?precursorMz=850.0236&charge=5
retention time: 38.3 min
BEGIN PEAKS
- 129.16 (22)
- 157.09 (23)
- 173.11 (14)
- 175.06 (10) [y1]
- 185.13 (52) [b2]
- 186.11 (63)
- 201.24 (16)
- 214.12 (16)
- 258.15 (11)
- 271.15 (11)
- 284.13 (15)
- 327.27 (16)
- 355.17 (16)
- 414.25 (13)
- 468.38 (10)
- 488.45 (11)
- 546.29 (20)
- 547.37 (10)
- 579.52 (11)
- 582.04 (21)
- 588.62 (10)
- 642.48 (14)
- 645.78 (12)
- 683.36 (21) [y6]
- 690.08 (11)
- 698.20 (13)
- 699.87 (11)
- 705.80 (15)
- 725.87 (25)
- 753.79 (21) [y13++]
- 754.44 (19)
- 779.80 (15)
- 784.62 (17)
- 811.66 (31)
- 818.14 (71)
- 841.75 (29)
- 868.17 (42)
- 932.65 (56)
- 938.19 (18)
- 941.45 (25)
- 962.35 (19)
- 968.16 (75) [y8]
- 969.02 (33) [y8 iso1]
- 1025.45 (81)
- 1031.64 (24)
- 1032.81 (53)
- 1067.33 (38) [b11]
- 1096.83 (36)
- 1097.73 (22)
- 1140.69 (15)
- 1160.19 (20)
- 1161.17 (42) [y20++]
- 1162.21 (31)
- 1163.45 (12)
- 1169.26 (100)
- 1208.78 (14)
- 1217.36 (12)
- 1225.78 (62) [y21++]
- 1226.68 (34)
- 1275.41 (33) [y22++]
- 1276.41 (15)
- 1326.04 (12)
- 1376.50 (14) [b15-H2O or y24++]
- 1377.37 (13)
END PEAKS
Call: IAISTPTSKPAAAGQTTTVEEQEAELDQTDGHREPPQSVR
Confidence in the match: 99%
Modifications: none
Formula: C177H289N53O68
Mass error: +0.7 ppm
Explained intensity: 24%
Bonds covered: 9 of 39
Protein: Inner centromere protein (Incenp, Q9WU62)
Residues: 384-423
Protein's organism: Mus musculus
Order not fixed by the main ion series: I1-A2, I3-A11, A12-T18, E21-D27, Q28-H32, R33-E34, P35-V39

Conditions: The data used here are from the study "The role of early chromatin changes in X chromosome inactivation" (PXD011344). This one is from Mus musculus. Peptides were generated by digestion with trypsin. Instrument: Orbitrap Fusion, HCD. Fragment m/z values are accurate only to about 0.5.